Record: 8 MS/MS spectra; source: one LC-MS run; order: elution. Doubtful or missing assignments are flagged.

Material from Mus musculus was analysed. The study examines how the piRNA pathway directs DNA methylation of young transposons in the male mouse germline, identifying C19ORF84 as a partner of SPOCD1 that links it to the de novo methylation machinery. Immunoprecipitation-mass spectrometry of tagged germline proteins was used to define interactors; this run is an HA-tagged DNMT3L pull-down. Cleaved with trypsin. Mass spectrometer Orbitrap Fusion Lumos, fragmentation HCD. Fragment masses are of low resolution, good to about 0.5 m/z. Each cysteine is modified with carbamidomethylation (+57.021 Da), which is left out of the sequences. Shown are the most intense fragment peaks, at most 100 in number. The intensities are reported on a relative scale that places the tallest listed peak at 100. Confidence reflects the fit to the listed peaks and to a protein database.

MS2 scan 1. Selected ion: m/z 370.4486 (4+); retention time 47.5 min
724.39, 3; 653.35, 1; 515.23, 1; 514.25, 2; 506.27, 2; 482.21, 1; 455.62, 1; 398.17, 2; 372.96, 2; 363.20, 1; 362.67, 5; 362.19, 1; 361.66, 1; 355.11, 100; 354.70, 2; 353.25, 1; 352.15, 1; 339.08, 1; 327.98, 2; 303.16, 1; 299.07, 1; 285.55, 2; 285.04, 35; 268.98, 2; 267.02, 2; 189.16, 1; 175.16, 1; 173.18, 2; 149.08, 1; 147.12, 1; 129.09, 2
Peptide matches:
1. AGGRGVAPEDPPSIR - 90%
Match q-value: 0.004; Neutral mass: 1477.765 Da
Peaks accounted for: [(285.04, "b7++")]

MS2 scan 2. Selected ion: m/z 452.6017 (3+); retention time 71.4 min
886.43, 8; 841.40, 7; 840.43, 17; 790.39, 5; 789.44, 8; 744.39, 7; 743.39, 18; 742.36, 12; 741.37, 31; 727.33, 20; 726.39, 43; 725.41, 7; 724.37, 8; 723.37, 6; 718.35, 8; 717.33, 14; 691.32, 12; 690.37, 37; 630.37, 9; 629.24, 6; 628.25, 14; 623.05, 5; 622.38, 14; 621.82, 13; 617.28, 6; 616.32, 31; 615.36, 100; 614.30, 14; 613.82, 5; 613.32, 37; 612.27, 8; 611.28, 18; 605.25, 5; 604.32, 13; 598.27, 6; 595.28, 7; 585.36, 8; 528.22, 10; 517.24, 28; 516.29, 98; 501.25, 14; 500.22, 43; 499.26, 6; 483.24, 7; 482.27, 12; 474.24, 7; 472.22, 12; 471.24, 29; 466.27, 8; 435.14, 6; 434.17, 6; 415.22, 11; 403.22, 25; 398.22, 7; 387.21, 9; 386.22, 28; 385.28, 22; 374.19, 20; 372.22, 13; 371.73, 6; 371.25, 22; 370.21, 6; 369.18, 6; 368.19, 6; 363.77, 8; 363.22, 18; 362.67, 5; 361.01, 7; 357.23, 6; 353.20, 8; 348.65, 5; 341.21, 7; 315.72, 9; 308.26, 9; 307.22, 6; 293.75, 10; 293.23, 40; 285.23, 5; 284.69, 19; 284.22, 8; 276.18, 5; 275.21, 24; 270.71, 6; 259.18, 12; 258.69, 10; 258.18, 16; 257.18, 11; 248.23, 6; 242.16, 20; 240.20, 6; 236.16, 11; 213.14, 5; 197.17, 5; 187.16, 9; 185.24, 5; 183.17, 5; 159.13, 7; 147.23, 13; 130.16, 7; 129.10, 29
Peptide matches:
1. LKEEIQVLQQK - 99%
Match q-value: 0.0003; Neutral mass: 1354.783 Da
Peaks accounted for: [(129.10, "y1-H2O"), (147.23, "y1"), (242.16, "b2"), (257.18, "y2-H2O"), (258.69, "y4++"), (275.21, "y2"), (307.22, "b5++"), (308.26, "y5++"), (353.20, "b3-H2O"), (371.25, "b3"), (386.22, "y3-NH3"), (387.21, "y3-NH3 isotope"), (403.22, "y3"), (482.27, "b4-H2O"), (499.26, "y4-NH3"), (500.22, "b4"), (501.25, "b4 isotope"), (516.29, "y4"), (517.24, "y4 isotope"), (595.28, "b5-H2O"), (613.32, "b5"), (615.36, "y5"), (616.32, "y5 isotope"), (621.82, "y10++"), (723.37, "b6-H2O"), (726.39, "y6-NH3"), (727.33, "y6-NH3 isotope"), (741.37, "b6"), (742.36, "b6 isotope"), (743.39, "y6"), (744.39, "y6 isotope"), (840.43, "b7"), (841.40, "b7 isotope")]

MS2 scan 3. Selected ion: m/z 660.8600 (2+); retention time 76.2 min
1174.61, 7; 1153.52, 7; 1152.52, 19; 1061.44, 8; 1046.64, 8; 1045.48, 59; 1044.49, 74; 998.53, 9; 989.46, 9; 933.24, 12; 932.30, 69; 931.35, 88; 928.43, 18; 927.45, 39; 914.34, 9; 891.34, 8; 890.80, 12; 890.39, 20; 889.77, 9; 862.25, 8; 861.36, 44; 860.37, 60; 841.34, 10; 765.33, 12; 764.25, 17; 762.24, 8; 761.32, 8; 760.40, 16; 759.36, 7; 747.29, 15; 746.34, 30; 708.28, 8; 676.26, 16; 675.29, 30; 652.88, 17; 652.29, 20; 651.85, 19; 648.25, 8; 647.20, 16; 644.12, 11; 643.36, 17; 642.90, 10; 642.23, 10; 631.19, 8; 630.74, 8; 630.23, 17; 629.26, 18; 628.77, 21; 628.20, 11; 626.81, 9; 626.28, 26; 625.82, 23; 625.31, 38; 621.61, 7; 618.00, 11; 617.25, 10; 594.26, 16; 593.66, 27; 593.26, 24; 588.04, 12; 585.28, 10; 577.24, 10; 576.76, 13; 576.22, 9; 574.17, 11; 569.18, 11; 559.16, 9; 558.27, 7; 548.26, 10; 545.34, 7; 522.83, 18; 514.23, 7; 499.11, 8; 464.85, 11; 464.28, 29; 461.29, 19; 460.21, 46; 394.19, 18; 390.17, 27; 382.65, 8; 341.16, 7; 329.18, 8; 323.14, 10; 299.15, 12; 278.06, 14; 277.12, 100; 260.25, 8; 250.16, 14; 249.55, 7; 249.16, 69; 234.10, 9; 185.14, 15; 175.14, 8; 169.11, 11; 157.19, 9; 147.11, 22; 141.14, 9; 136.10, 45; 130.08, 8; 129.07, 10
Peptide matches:
1. APGPAPASSPEVLK - 90%
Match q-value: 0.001; Neutral mass: 1319.705 Da
Peaks accounted for: [(129.07, "y1-H2O"), (141.14, "a2"), (147.11, "y1"), (169.11, "b2"), (260.25, "y2"), (323.14, "b4"), (341.16, "y3-H2O"), (394.19, "b5"), (464.28, "y9++"), (545.34, "b7-NH3"), (548.26, "y11++"), (585.28, "y5"), (625.31, "y13++"), (651.85, "precursor-H2O++"), (708.28, "a9"), (759.36, "y7"), (927.45, "y9"), (928.43, "y9 isotope"), (998.53, "y10"), (1061.44, "b12"), (1152.52, "y12"), (1153.52, "y12 isotope"), (1174.61, "b13")]

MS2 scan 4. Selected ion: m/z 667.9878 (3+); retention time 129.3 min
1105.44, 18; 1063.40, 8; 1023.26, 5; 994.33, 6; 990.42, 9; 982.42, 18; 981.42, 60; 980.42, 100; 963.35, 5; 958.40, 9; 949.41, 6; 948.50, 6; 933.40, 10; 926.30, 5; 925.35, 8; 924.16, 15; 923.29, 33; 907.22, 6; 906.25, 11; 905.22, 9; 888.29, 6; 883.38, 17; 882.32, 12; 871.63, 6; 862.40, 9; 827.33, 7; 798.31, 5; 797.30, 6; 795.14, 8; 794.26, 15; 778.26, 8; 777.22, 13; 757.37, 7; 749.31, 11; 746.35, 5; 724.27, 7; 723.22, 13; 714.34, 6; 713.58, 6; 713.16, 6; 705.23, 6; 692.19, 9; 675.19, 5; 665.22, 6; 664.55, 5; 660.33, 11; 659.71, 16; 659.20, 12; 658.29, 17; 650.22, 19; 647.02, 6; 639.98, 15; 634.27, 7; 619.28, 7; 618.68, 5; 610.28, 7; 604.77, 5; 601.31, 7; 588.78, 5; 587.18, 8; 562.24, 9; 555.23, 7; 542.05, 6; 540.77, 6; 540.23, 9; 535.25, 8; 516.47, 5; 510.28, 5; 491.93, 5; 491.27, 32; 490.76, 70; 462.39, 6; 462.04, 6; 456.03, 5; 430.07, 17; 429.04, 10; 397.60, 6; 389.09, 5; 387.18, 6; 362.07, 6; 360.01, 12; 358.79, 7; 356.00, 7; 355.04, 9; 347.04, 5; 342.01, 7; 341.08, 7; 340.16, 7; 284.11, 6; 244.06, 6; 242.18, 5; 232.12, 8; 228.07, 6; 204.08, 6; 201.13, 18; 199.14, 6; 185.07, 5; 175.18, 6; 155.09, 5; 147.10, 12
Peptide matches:
1. SM(+15.99)M(+15.99)NGGLAEVPGLSFNFAK - 99%
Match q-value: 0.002; Neutral mass: 2000.942 Da
Peaks accounted for: [(147.10, "y1"), (201.13, "y2-NH3"), (490.76, "y9++"), (540.23, "y10++"), (604.77, "y11++"), (610.28, "b6"), (705.23, "b7-H2O"), (723.22, "b7"), (724.27, "b7 isotope"), (777.22, "b8-NH3"), (778.26, "b8-NH3 isotope"), (794.26, "b8"), (795.14, "b8 isotope"), (883.38, "y8"), (906.25, "b9-NH3"), (907.22, "b9-NH3 isotope"), (923.29, "b9"), (924.16, "b9 isotope"), (958.40, "y18++"), (980.42, "y9"), (981.42, "y9 isotope")]

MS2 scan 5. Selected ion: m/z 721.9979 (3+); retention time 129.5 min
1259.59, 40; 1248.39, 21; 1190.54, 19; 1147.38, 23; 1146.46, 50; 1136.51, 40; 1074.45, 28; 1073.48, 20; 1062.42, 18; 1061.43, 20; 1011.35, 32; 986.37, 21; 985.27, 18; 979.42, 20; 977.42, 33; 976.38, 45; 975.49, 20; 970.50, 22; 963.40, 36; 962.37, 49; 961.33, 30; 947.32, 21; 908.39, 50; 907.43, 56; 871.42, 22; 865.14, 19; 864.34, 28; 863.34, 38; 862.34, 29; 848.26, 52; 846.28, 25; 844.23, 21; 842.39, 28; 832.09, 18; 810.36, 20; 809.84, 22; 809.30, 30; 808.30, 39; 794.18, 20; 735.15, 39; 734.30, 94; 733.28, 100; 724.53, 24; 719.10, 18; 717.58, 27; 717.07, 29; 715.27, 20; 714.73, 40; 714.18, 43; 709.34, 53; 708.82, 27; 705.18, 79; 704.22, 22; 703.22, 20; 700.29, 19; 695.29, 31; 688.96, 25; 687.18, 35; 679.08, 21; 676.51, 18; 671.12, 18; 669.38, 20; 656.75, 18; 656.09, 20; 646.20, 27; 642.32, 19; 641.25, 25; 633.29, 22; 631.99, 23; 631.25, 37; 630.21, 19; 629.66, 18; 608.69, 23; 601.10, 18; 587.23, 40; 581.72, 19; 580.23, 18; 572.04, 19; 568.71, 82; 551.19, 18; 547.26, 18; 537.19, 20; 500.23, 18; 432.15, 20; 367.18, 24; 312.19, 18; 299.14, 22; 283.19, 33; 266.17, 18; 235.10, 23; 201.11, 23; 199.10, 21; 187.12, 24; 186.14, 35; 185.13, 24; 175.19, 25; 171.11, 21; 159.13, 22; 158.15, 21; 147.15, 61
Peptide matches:
1. DPVFATCGQQVDIWDEQR - 99%
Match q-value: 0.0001; Neutral mass: 2162.972 Da
Peaks accounted for: [(159.13, "imm(W)"), (175.19, "y1"), (185.13, "a2"), (312.19, "b3"), (432.15, "y3"), (547.26, "y4"), (631.25, "b6"), (687.18, "y11++"), (733.28, "y5"), (846.28, "y6"), (848.26, "b8"), (961.33, "y7"), (976.38, "b9 or y16++")]

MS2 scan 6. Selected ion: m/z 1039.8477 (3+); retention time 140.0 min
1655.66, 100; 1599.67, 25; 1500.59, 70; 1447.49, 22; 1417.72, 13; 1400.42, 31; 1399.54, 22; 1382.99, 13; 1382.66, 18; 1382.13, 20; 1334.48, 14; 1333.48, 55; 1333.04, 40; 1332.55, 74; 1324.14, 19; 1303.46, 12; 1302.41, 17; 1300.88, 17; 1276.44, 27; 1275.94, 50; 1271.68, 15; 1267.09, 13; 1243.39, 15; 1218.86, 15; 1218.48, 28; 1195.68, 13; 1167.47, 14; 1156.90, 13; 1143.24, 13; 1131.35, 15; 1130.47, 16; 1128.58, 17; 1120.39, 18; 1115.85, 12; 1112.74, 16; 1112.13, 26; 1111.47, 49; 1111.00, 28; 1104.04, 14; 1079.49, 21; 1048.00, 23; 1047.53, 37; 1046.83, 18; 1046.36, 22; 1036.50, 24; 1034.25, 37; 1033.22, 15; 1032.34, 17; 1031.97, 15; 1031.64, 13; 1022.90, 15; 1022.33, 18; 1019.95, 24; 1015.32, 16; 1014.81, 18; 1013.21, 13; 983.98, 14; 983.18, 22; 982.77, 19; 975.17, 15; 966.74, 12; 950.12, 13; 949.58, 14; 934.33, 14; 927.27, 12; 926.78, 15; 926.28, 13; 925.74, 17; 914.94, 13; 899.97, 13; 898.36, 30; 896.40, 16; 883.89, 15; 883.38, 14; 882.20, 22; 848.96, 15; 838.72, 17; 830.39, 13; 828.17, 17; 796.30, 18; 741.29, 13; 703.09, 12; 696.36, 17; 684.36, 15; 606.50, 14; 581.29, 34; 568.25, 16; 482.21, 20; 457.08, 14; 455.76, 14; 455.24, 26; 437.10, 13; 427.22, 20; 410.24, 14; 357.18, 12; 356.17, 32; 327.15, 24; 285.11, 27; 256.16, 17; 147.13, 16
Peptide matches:
1. VGQAVLDTLEGALSAGDM(+15.99)ATAPTHYLEAGSR - 98%
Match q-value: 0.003; Neutral mass: 3116.521 Da
Peaks accounted for: [(285.11, "b3"), (356.17, "b4"), (455.24, "b5"), (568.25, "b6"), (926.28, "y18++"), (950.12, "b20-H2O++"), (982.77, "y19++"), (1046.36, "y21++"), (1111.47, "y22++"), (1130.47, "y10"), (1131.35, "y10 isotope"), (1167.47, "y23++"), (1218.48, "y24++"), (1275.94, "y25++"), (1332.55, "y26++"), (1382.13, "y27++"), (1400.42, "b28++")]

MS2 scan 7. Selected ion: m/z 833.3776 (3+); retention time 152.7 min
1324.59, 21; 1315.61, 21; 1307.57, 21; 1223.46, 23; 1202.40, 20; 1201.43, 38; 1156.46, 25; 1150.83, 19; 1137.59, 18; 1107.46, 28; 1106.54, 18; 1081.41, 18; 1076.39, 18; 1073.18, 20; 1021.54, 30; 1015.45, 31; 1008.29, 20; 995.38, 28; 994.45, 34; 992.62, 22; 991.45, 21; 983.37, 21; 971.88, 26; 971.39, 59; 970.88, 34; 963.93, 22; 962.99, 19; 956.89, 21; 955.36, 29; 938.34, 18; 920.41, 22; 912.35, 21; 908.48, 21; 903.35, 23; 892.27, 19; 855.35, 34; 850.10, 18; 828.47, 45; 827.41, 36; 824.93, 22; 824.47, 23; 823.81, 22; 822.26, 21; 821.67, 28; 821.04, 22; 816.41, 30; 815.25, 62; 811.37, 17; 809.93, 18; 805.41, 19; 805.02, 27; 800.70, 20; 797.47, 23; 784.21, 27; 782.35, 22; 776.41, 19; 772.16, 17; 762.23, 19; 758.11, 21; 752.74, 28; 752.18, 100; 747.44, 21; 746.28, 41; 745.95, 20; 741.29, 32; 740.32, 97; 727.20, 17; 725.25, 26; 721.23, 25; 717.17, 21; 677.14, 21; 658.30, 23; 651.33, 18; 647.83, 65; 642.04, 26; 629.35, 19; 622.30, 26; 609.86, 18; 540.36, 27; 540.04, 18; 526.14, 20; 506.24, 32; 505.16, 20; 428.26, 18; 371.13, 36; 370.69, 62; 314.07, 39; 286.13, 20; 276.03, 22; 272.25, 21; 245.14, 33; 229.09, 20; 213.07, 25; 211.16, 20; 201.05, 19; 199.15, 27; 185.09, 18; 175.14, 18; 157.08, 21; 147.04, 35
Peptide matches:
1. EDPDTPM(+15.99)SFFDFVVDPHSFPR - 80%
Neutral mass: 2497.111 Da
Peaks accounted for: [(157.08, "y1-H2O"), (175.14, "y1"), (245.14, "b2"), (272.25, "y2"), (314.07, "a3"), (370.69, "y6++"), (506.24, "y4"), (647.83, "y16+++"), (658.30, "y11++"), (740.32, "y6"), (741.29, "y6 isotope"), (752.18, "y19+++"), (784.21, "b7-H2O"), (805.41, "y13++"), (827.41, "precursor-H2O+++"), (855.35, "y7"), (971.39, "y16++"), (1021.54, "y17++"), (1315.61, "y11")]

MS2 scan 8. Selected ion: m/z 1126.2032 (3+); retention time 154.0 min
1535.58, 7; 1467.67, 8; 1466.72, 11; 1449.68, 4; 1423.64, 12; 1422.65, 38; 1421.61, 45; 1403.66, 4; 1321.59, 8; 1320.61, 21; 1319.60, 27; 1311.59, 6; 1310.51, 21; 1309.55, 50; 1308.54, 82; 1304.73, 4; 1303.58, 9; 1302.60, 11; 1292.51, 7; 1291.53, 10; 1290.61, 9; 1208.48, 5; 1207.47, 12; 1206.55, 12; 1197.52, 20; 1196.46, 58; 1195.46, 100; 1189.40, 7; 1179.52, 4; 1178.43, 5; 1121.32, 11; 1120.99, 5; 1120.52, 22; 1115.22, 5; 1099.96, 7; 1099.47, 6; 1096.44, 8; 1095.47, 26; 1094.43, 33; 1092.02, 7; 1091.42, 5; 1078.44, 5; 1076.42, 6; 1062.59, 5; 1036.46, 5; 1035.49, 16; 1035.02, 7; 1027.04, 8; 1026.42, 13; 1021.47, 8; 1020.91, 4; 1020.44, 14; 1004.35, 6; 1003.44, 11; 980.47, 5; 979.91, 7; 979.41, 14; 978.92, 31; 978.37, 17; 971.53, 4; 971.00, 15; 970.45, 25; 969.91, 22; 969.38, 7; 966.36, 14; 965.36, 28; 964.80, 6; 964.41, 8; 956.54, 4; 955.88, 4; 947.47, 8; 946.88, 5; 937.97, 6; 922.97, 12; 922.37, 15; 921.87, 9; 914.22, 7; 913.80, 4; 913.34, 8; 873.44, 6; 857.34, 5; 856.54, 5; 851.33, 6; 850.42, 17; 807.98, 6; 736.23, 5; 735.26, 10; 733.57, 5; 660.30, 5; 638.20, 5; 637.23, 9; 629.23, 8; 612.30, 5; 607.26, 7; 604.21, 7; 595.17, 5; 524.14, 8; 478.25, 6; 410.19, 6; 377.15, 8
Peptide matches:
1. QESQRPFFWIFM(+15.99)DNLLLTEDDQETTTR - 99%
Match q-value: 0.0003; Neutral mass: 3375.588 Da
Peaks accounted for: [(377.15, "y3"), (478.25, "y4"), (607.26, "y5"), (612.30, "b5-NH3"), (629.23, "b5"), (660.30, "b10++"), (735.26, "y6"), (736.23, "y6 isotope"), (850.42, "y7"), (851.33, "y7 isotope"), (913.34, "b14-NH3++ or b14-H2O++"), (922.37, "b14++"), (955.88, "y16++"), (965.36, "y8"), (966.36, "y8 isotope"), (969.91, "b15-NH3++ or b15-H2O++"), (978.92, "b15++"), (1003.44, "b8-NH3"), (1004.35, "b8-NH3 isotope"), (1020.44, "b8"), (1026.42, "b16-NH3++ or b16-H2O++"), (1035.49, "b16++"), (1076.42, "y9-H2O"), (1091.42, "b17++"), (1094.43, "y9"), (1095.47, "y9 isotope"), (1120.52, "precursor-H2O+++"), (1195.46, "y10"), (1196.46, "y10 isotope"), (1206.55, "b9 or b19++"), (1290.61, "y11-H2O"), (1291.53, "y11-NH3"), (1292.51, "y11-NH3 isotope"), (1302.60, "b10-NH3"), (1303.58, "b10-NH3 isotope"), (1308.54, "y11"), (1309.55, "y11 isotope"), (1319.60, "b10"), (1320.61, "b10 isotope"), (1403.66, "y12-H2O"), (1421.61, "y12"), (1422.65, "y12 isotope"), (1449.68, "b11-NH3"), (1466.72, "b11"), (1467.67, "b11 isotope")]